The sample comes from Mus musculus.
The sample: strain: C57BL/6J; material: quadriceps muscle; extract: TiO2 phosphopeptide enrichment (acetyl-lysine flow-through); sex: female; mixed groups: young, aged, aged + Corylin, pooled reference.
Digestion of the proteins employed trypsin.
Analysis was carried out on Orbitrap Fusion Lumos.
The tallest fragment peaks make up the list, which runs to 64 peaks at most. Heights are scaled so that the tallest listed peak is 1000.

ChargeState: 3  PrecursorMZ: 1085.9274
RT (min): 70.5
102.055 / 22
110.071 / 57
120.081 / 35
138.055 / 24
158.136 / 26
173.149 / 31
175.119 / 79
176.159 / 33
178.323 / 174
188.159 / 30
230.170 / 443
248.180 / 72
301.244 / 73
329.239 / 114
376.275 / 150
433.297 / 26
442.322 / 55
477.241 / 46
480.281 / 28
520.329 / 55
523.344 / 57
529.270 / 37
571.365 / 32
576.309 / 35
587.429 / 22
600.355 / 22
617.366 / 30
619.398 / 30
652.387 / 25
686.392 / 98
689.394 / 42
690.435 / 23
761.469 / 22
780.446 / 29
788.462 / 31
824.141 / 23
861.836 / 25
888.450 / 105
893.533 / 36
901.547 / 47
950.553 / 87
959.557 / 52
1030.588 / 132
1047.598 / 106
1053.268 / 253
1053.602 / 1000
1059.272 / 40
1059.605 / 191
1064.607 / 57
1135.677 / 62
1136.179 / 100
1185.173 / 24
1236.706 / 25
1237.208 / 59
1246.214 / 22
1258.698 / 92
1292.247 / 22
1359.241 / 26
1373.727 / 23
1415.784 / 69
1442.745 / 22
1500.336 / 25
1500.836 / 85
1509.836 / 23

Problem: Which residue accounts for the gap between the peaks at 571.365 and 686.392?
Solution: A residue mass of 115.027, that of aspartate (D), matches the observed gap of 115.027.

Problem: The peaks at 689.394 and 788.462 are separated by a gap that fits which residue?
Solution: For a gap of 99.068, the match is valine (V), with residue mass 99.068.

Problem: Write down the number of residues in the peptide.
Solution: The peptide has 23 residues.

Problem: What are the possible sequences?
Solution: [TMT6plex]-VLEDSDLK[TMT6plex]K[TMT6plex]S[Phospho]DIDEIVLVGGSTR
Est. probability: 0.99

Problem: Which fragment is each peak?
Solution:
| m/z | ion |
|---|---|
| 230.170 | intact tag |
| 1053.268 | prec-H3PO4+++ |
| 1030.588 | y10 |
| 329.239 | b1 |
| 888.450 | b6 |
| 1136.179 | y17-H3PO4++ iso1 |
| 686.392 | b4 |
| 1258.698 | y12 |
| 950.553 | b11-H3PO4++ |
| 175.119 | y1 |
| 301.244 | a1 |
| 1135.677 | y17-H3PO4++ |
| 1237.208 | y19-H3PO4++ iso1 |
| 1064.607 | b13-H3PO4++ |
| 442.322 | b2 |
| 901.547 | y9 |
| 477.241 | y5 |
| 689.394 | y7 |
| 576.309 | y6 |
| 571.365 | b3 |
| 788.462 | y8 |
| 1236.706 | y19-H3PO4++ |
| 1373.727 | y13 |
| 102.055 | immonium E |
| 1442.745 | y14-H3PO4 |